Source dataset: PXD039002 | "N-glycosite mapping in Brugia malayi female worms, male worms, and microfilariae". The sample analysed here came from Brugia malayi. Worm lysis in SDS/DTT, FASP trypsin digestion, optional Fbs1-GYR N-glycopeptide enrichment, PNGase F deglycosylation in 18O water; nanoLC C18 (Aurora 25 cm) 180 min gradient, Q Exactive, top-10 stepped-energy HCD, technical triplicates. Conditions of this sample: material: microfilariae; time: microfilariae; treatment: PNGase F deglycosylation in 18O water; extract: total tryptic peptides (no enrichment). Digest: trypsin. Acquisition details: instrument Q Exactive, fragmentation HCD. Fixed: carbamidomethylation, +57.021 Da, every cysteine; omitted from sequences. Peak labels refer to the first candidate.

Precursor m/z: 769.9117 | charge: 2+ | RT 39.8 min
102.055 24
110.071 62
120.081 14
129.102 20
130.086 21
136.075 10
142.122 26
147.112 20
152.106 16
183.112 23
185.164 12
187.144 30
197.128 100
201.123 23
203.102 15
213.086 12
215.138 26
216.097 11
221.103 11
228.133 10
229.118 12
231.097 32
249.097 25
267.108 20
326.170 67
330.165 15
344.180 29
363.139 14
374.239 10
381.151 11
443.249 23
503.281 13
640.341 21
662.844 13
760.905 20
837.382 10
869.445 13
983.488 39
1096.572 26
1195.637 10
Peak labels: 147.112 is y1+ +K, 374.239 is y3+ +NI, 503.281 is y4+ +E, 640.341 is y5+ +H, 869.445 is y7+ +TQ, 983.488 is y8+ +N, 1096.572 is y9+ +I, 1195.637 is y10+ +V, 662.844 is y11++ +E, 215.138 is b2+ +LT, 344.180 is b3+ +E, 443.249 is b4+ +V, 129.102 is y1-H2O+, 130.086 is y1-NH3+, 197.128 is b2-H2O+, 326.170 is b3-H2O+, 187.144 is a2+, 760.905 is precursor-H2O++, 201.123 is internal EV-CO, 203.102 is internal TE-CO, 213.086 is internal TE-H2O, 216.097 is internal NT, 228.133 is internal IN, 229.118 is internal EV, 231.097 is internal TE, 249.097 is internal HE-H2O, 267.108 is internal HE, 330.165 is internal TEV, 363.139 is internal HEN-H2O, 381.151 is internal HEN, 102.055 is imm(E), 110.071 is imm(H)
Call: LTEVINTQHENIK
Confidence: 0.99
Molecular formula: C66H111N19O23
Precursor mass error: -0.8 ppm
Share of listed intensity explained: 87%
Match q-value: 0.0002
Order not shown by the fragments: L1-T2, T7-Q8, N11-I12